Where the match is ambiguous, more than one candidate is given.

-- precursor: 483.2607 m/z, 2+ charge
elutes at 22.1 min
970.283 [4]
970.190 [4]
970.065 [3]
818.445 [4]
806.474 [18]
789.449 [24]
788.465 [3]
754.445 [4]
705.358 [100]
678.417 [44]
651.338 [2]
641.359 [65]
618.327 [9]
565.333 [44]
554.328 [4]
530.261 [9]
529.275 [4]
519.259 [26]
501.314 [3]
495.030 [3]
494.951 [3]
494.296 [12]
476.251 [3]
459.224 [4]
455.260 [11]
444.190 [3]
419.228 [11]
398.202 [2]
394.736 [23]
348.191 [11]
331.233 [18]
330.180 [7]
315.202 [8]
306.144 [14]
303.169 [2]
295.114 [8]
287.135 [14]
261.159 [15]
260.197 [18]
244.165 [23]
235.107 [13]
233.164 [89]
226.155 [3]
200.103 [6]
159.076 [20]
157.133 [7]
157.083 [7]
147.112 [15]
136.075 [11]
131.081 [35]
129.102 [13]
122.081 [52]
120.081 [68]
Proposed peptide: FLSVGM[Oxidation]APK (99%)
Formula: C44H72N10O12S
Cleavages seen: 7 of 8
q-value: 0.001
Source protein: WD domain, G-beta repeat-containing protein (SS50377_15654, V6LJ57)
Residues: 32-40
Species: Spironucleus salmonicida
Measured neutral mass: 964.507 Da
Order not shown by the fragments: G5-M6
Peak identities: 705.358: y7; 233.164: a2; 120.081: imm. F; 641.359: y7-CH4SO; 519.259: y5; 244.165: y2; 261.159: b2; 147.112: y1; 129.102: y1-H2O; 455.260: y5-CH4SO; 348.191: b3; 618.327: y6; 315.202: y3; 330.180: b3-H2O; 554.328: y6-CH4SO; 818.445: y8; 754.445: y8-CH4SO; 226.155: y2-H2O
Probable co-eluting peptide: SAQIAYALK (2+, m/z 482.78): 159.076: b2; 260.197: y2; 287.135: b3; 331.233: y3; 494.296: y4; 565.333: y5; 678.417: y6; 806.474: y7

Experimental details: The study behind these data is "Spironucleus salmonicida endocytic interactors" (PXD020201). The biological source of the sample is Spironucleus salmonicida. Native anti-HA co-immunoprecipitation from wild-type and HA-CHC transgenic S. salmonicida trophozoites without cross-linking; SDS-PAGE, Instant blue staining, in-gel trypsin digestion; label-free LC-MS/MS on Orbitrap Fusion Lumos; Scaffold spectral-count filtering. Sample details: extract: native anti-HA co-immunoprecipitation eluate. Digested with trypsin. Recorded on Orbitrap Fusion Lumos.